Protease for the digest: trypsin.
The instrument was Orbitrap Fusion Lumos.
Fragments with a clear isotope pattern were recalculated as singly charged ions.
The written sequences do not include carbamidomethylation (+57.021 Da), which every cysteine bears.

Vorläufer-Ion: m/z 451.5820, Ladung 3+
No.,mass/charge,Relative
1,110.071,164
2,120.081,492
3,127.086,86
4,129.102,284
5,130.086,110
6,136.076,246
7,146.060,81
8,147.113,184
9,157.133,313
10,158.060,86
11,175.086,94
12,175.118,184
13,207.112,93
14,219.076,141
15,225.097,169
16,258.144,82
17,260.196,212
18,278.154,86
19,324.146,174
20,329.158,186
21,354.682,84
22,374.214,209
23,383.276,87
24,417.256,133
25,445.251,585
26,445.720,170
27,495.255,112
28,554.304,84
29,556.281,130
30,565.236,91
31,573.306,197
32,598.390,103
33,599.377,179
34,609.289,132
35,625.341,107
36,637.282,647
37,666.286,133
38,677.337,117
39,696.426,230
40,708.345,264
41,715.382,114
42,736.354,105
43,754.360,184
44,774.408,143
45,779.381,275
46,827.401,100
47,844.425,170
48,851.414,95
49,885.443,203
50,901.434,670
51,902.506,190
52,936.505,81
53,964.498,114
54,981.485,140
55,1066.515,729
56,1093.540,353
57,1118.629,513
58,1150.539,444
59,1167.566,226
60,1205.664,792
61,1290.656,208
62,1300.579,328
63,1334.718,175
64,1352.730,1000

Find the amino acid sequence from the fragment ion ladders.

The 3+ precursor ion, m/z 451.5820, has neutral mass 1351.724 Da.

The y series goes from the C-terminus, and its starting value is water plus a proton (19.018):
y1 147.113: +128.095 = K
y2 260.196: +113.083 = L/I
y 599.377: +339.181 = a stretch that the mass alone does not identify
y 696.426: +97.049 = P
y 1118.629: +422.203 = a stretch that the mass alone does not identify
y 1205.664: +87.035 = S
Subtracting the last y ion from MH+: 147.07 = F

b ions in order from the N-terminus, measured from a proton (1.007):
b 754.360: +753.353 = a stretch that the mass alone does not identify
b 851.414: +97.054 = P
b 964.498: +113.084 = L/I
b 1093.540: +129.042 = E
From the last b ion up to MH+ less water: 241.18 = a gap consistent with K + L/I

What the steps support is FS<422.203>PPLELK; they leave the rest open. L is written for L/I.

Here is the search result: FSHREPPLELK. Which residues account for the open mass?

422.203 Da is HRE, whose residues add up to 422.203.
The peptide's calculated mass is 1351.725 Da.

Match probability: 0.99
Peak assignments:
147.113	y1
260.196	y2
599.377	y5
696.426	y6
1118.629	y9
1205.664	y10
329.158	b5++
754.360	b6
851.414	b7
964.498	b8
1093.540	b9
129.102	y1-H2O
130.086	y1-NH3
736.354	b6-H2O
207.112	a2
936.505	a8
1352.730	precursor
110.071	H immonium
120.081	F immonium